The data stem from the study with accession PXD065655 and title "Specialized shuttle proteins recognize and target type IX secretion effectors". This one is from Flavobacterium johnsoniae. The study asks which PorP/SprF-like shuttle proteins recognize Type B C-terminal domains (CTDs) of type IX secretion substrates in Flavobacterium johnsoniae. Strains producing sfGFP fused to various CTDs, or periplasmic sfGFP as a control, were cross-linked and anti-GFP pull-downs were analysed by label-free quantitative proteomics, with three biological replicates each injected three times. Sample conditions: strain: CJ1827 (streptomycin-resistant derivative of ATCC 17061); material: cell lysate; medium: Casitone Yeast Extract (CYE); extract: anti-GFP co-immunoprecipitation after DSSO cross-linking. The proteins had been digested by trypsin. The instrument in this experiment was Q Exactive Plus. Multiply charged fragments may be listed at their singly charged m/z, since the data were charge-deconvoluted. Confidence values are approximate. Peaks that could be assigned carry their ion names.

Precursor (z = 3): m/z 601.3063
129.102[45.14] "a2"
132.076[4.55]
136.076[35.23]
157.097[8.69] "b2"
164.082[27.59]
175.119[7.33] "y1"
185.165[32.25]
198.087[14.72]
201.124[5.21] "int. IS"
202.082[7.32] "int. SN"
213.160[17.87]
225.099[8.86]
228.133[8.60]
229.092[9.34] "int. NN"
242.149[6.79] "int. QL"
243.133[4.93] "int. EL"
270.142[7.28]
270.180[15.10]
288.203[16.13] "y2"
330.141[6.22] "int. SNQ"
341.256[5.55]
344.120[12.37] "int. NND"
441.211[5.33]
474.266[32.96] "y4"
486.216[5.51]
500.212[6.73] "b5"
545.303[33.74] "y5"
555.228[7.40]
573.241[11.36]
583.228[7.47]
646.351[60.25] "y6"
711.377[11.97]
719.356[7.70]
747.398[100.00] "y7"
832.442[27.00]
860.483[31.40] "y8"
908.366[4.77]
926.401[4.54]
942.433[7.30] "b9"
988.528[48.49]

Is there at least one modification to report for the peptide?
No, nothing to report.

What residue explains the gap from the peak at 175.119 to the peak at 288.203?
A gap of 113.084 fits leucine or isoleucine (L/I), residue mass 113.084.

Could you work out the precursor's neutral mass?
1800.897 Da, the result of (m/z minus 1.00728) times 3.

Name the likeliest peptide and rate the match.
GVNNDISNQLTTAGELR (99%)

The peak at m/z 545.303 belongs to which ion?
You are looking at y5 at m/z 545.303, which corresponds to the last 5 residues (AGELR), charge 1+.

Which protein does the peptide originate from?
Long-chain fatty acid transport protein (SAMN05444388_102519, A0A1M5JH20), residues 396 to 412.

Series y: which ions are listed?
y1, y2, y4, y5, y6, y7 and y8.

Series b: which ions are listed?
b2, b5 and b9.